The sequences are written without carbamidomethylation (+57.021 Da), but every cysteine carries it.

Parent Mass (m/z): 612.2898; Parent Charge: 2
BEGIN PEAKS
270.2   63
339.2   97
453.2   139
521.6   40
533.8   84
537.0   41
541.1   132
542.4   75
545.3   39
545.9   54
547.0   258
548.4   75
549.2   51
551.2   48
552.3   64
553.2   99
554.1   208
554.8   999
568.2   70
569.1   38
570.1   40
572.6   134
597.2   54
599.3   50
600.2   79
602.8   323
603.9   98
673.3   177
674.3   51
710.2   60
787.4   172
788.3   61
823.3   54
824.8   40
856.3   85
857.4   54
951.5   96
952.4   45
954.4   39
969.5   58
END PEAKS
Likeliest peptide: RLS(ph)NPCIQR (prob. 99%)
Formula: C46H83N18O17PS | Share of listed intensity explained: 29% | Backbone bonds with an ion: 3 of 8 | From protein: Pleckstrin homology domain-containing family A member 1 (Plekha1, Q8BUL6) | Position in protein: 306-314 | Protein's organism: Mus musculus | Measured neutral mass: 1222.565 Da
What each peak is: 673.3 is y5 | 787.4 is y6 | 954.4 is y7 | 270.2 is b2 | 551.2 is b4 | 856.3 is y7-H3PO4 | 969.5 is y8-H3PO4 | 339.2 is b3-H3PO4 | 453.2 is b4-H3PO4 | 710.2 is b6-H3PO4 | 823.3 is b7-H3PO4 | 951.5 is b8-H3PO4 | 674.3 is y5 M+1 | 788.3 is y6 M+1 | 857.4 is y7-H3PO4 M+1 | 952.4 is b8-H3PO4 M+1

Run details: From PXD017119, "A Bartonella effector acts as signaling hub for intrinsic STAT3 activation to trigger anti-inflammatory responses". Source species: Mus musculus. Conditions of this sample: strain: JAWS II; extract: TiO2 phosphopeptide enrichment. Instrument for these spectra: LTQ Orbitrap Elite. Fragments were measured at unit resolution, so match them within 0.5 m/z.